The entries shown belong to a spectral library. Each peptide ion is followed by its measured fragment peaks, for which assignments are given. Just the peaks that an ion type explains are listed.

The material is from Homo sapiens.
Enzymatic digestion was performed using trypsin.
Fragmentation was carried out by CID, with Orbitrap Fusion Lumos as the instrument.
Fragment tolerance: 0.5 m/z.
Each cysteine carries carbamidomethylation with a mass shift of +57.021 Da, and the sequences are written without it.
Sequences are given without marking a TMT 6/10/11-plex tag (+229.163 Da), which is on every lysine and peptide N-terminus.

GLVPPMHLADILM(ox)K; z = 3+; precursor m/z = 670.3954
m_z: 376.3 ab: 51 ann: y1
m_z: 377.2 ab: 9 ann: y1 isotope
m_z: 481.5 ab: 100 ann: b7++
m_z: 499.3 ab: 26 ann: b3
m_z: 500.3 ab: 9 ann: b3 isotope
m_z: 523.3 ab: 37 ann: y2
m_z: 524.3 ab: 16 ann: y2 isotope
m_z: 538.1 ab: 75 ann: b8++
m_z: 573.6 ab: 65 ann: b9++
m_z: 630.8 ab: 45 ann: b10++
m_z: 636.4 ab: 56 ann: y3
m_z: 637.4 ab: 28 ann: y3 isotope
m_z: 658.9 ab: 83 ann: y9++
m_z: 687.7 ab: 63 ann: b11++
m_z: 744.2 ab: 58 ann: b12++
m_z: 749.5 ab: 14 ann: y4
m_z: 824.5 ab: 34 ann: b6
m_z: 864.4 ab: 25 ann: y5
m_z: 935.5 ab: 34 ann: y6
m_z: 936.5 ab: 23 ann: y6 isotope
m_z: 1048.6 ab: 9 ann: y7
Confidence: confident, 99%

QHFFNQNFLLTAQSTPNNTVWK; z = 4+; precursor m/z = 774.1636
m_z: 376.3 ab: 15 ann: y1
m_z: 544.3 ab: 19 ann: y2-H2O or y7++
m_z: 562.4 ab: 100 ann: y2
m_z: 563.3 ab: 27 ann: y2 isotope
m_z: 595.0 ab: 7 ann: y8++
m_z: 647.1 ab: 13 ann: b8++
m_z: 661.4 ab: 16 ann: y3
m_z: 662.4 ab: 9 ann: y3 isotope
m_z: 703.7 ab: 21 ann: b9++
m_z: 760.2 ab: 26 ann: b10++
m_z: 810.7 ab: 17 ann: b11++
m_z: 836.1 ab: 7 ann: y13-H2O++
m_z: 845.1 ab: 23 ann: y13++
m_z: 953.4 ab: 6 ann: b14++
m_z: 995.0 ab: 11 ann: b15-H2O++
m_z: 1003.9 ab: 12 ann: b15++
m_z: 1070.5 ab: 6 ann: y7-NH3
m_z: 1087.6 ab: 13 ann: y7
m_z: 1088.6 ab: 9 ann: y7 isotope
m_z: 1267.1 ab: 11 ann: b20++
Confidence: confident, 99%

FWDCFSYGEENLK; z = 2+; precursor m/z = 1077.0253
m_z: 376.3 ab: 18 ann: y1
m_z: 377.3 ab: 21 ann: b1
m_z: 563.4 ab: 9 ann: b2
m_z: 603.4 ab: 15 ann: y3
m_z: 678.4 ab: 100 ann: b3
m_z: 679.4 ab: 50 ann: b3 isotope
m_z: 732.5 ab: 23 ann: y4
m_z: 733.5 ab: 10 ann: y4 isotope
m_z: 838.5 ab: 9 ann: b4
m_z: 918.5 ab: 30 ann: y6
m_z: 919.5 ab: 23 ann: y6 isotope
m_z: 985.5 ab: 24 ann: b5
m_z: 986.6 ab: 19 ann: b5 isotope
m_z: 1054.5 ab: 10 ann: b6-H2O
m_z: 1168.6 ab: 26 ann: y8
m_z: 1217.5 ab: 9 ann: b7-H2O
m_z: 1235.6 ab: 11 ann: b7
m_z: 1315.8 ab: 10 ann: y9
m_z: 1421.6 ab: 13 ann: b9
m_z: 1475.7 ab: 49 ann: y10
m_z: 1776.7 ab: 9 ann: y12
m_z: 1777.7 ab: 39 ann: b12
m_z: 1778.7 ab: 27 ann: b12 isotope
Confidence: confident, 99%